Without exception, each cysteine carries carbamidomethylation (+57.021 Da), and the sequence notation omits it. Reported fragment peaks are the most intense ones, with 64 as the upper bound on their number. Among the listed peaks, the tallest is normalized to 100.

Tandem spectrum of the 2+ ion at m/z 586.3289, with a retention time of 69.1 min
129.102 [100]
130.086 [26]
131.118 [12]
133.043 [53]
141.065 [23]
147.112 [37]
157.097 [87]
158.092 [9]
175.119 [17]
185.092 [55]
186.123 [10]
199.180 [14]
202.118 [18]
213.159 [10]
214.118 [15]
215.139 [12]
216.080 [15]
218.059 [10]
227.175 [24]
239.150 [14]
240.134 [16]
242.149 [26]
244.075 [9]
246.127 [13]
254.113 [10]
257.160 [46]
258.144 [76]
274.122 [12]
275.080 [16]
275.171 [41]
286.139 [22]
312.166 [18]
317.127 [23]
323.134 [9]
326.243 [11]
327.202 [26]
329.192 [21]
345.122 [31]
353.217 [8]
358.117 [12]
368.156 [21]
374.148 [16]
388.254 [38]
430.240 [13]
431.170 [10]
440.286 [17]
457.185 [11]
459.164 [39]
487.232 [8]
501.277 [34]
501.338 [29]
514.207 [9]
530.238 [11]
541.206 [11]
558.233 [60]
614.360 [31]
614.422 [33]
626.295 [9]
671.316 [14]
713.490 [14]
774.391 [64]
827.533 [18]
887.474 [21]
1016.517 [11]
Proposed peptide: DIAEELLLQK
Probability: 90%
Not ruled out: none found
Modifications: none
Molecular formula: C52H90N12O18
Precursor error: -5.4 ppm
Intensity explained: 29%
Bonds covered: 5 of 9
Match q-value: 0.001
From protein: Regulator of G-protein signaling 22 (RGS22, Q8NE09)
Taxon: Homo sapiens
Measured neutral mass: 1170.643 Da
Order not shown by the fragments: D1-E5
Peak annotations:
129.102 [100] y1-H2O
130.086 [26] y1-NH3
131.118 [12] unknown
133.043 [53] unknown
141.065 [23] unknown
147.112 [37] y1
157.097 [87] unknown
158.092 [9] unknown
175.119 [17] unknown
185.092 [55] unknown
186.123 [10] unknown
199.180 [14] unknown
202.118 [18] unknown
213.159 [10] unknown
214.118 [15] unknown
215.139 [12] unknown
216.080 [15] unknown
218.059 [10] unknown
227.175 [24] unknown
239.150 [14] unknown
240.134 [16] unknown
242.149 [26] unknown
244.075 [9] unknown
246.127 [13] unknown
254.113 [10] unknown
257.160 [46] y2-H2O
258.144 [76] y2-NH3
274.122 [12] unknown
275.080 [16] unknown
275.171 [41] y2
286.139 [22] unknown
312.166 [18] unknown
317.127 [23] unknown
323.134 [9] unknown
326.243 [11] unknown
327.202 [26] unknown
329.192 [21] unknown
345.122 [31] unknown
353.217 [8] unknown
358.117 [12] unknown
368.156 [21] unknown
374.148 [16] unknown
388.254 [38] y3
430.240 [13] unknown
431.170 [10] unknown
440.286 [17] unknown
457.185 [11] unknown
459.164 [39] unknown
487.232 [8] unknown
501.277 [34] unknown
501.338 [29] y4
514.207 [9] unknown
530.238 [11] unknown
541.206 [11] unknown
558.233 [60] unknown
614.360 [31] unknown
614.422 [33] y5
626.295 [9] unknown
671.316 [14] b6
713.490 [14] unknown
774.391 [64] unknown
827.533 [18] unknown
887.474 [21] unknown
1016.517 [11] unknown

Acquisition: Sampled organism(s): Homo sapiens. Peptides were produced with trypsin as the protease. Instrument = Q Exactive HF; fragmentation = HCD.